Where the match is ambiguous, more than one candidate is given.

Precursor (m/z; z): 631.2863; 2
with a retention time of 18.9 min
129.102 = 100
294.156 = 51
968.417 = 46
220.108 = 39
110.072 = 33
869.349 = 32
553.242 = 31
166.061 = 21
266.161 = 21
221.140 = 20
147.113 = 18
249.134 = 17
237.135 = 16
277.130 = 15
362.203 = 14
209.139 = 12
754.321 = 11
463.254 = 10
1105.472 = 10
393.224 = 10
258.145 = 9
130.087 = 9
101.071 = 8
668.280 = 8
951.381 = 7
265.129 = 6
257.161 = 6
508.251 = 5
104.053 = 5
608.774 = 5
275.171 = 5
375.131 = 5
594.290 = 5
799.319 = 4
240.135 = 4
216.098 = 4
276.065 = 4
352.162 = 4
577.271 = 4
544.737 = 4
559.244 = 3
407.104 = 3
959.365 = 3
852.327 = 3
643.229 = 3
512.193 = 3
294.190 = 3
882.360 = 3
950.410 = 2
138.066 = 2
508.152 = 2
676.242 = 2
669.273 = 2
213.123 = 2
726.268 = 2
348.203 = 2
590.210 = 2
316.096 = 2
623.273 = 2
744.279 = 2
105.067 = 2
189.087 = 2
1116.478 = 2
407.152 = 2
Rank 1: (+57.02)-VHVDC(+57.02)MTSQK
Confidence in the match: 0.80
Lower-ranked matches: none in contention
Observed mass: 1260.558 Da
Fragment annotation: y1 147.113, y2 275.171, y3 362.203, y4 463.254, y5 594.290, y6 754.321, y7 869.349, y8 968.417, y9 1105.472, y9++ 553.242, b2 294.156, b3 393.224, b4 508.251, b5 668.280, b6 799.319, y1-NH3 130.087, y2-H2O 257.161, y2-NH3 258.145, y7-NH3 852.327, y8-H2O 950.410, y8-NH3 951.381, b7-H2O 882.360, a1 129.102, a2 266.161, internal-TS 189.087, internal-HV-CO 209.139, internal-SQ 216.098, internal-HV 237.135, internal-DC(+57.02) 276.065, internal-HVD 352.162, internal-VDC(+57.02) 375.131, internal-DC(+57.02)M 407.104, internal-DC(+57.02)MT 508.152, internal-HVDC(+57.02) 512.193, imm. Q 101.071, imm. M 104.053, imm. H 110.072

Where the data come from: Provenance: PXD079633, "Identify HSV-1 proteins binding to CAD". This one is from Homo sapiens. The study asks which herpes simplex virus 1 proteins bind the host enzyme CAD, which HSV-1 activates to drive pyrimidine synthesis and RelA deamidation. HEK293T cells expressing Flag-tagged CAD were infected with HSV-1, and CAD complexes were pulled down with anti-Flag beads (IgG beads as control) for LC-MS/MS identification of interacting proteins. Experimental condition: strain: HEK293T; material: cell lysate; genotype: overexpression of Flag-tagged CAD; treatment: HSV-1 infection. Cleavage enzyme: trypsin. Precursors were fragmented using HCD; instrument: Q Exactive.